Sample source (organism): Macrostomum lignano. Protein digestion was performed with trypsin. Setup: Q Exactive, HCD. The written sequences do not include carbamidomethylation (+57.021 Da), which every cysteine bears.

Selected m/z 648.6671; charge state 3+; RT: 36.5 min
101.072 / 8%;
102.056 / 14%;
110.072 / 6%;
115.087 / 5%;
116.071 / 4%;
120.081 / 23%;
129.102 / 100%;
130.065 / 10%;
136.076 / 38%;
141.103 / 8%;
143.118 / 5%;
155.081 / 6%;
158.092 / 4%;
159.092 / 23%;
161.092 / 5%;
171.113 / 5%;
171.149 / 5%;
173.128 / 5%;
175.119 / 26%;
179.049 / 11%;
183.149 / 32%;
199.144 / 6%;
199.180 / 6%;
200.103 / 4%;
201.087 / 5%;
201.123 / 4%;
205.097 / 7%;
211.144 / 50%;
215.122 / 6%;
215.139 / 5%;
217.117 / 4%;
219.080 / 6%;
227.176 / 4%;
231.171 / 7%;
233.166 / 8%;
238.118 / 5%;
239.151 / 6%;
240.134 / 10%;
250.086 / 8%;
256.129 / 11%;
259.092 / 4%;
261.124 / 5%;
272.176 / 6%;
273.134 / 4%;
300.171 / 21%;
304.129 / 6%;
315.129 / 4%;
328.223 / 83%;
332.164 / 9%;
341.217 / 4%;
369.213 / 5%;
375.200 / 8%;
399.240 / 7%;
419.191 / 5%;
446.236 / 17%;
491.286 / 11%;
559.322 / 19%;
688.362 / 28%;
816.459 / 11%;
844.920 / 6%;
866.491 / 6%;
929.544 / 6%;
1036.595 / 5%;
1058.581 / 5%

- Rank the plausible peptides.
  KQAENWEELKELAAER (confidence 0.99)

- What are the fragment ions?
  y1 at 175.12; y3 at 375.20; y4 at 446.24; y5 at 559.32; y6 at 688.36; y7 at 816.46; y8 at 929.54; y9 at 1058.58; y1-NH3 at 158.09; b2-H2O at 239.15; b2-NH3 at 240.13; b2-H2O(2+) at 120.08; internal AEN at 315.13; immonium Q at 101.07; immonium E at 102.06; immonium W at 159.09

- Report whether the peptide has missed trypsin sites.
  Cleavage did not occur after K1 and K10; the total is 2.

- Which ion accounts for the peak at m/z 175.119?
  At m/z 175.119: y1, corresponding to the last residue (R), charge 1+.